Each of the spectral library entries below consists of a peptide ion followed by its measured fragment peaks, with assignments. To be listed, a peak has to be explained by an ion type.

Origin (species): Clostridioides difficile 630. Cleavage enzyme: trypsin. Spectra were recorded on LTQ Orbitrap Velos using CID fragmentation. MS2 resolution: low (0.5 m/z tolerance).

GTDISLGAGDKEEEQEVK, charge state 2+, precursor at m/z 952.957
632.38=13.47 = y5
716.55=26.25 = y13(2+)
760.08=45.46 = y14(2+)
761.56=14.24 = y6
816.66=100.00 = y15(2+)
890.44=30.98 = y7
1018.58=46.90 = y8
1019.65=14.35 = y8 M+1
1144.61=19.22 = b12
1172.65=15.22 = y10-H2O
1190.59=61.85 = y10
1191.60=28.83 = y10 M+1
1261.68=34.25 = y11
1262.70=15.38 = y11 M+1
1273.63=30.05 = b13
1318.69=99.38 = y12
1319.70=43.39 = y12 M+1
1402.70=30.61 = b14
1403.69=14.77 = b14 M+1
1431.81=21.61 = y13
1432.80=12.76 = y13 M+1
1518.86=23.93 = y14
1519.79=14.60 = y14 M+1
1659.78=26.25 = b16
1660.83=20.31 = b16 M+1
Conf.: 0.99

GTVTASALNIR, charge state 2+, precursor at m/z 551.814
240.10=8.39 = b3-H2O
288.25=9.64 = y2
359.25=12.61 = b4
402.31=33.08 = y3
412.26=27.25 = b5-H2O
423.34=4.21 = y8(2+)
430.18=37.50 = b5
472.81=18.68 = y9(2+)
499.33=11.82 = b6-H2O
515.39=42.65 = y4
516.42=4.20 = y4 M+1
517.36=10.74 = b6
523.36=6.03 = y10(2+)
542.89=100.00 = parent-H2O(2+)
586.43=31.76 = y5
588.37=15.27 = b7
673.50=97.80 = y6
674.50=6.66 = y6 M+1
683.50=17.27 = b8-H2O
701.42=19.67 = b8
744.52=39.65 = y7
797.55=4.18 = b9-H2O
815.51=10.55 = b9
845.58=42.48 = y8
928.57=9.20 = b10
Conf.: 0.99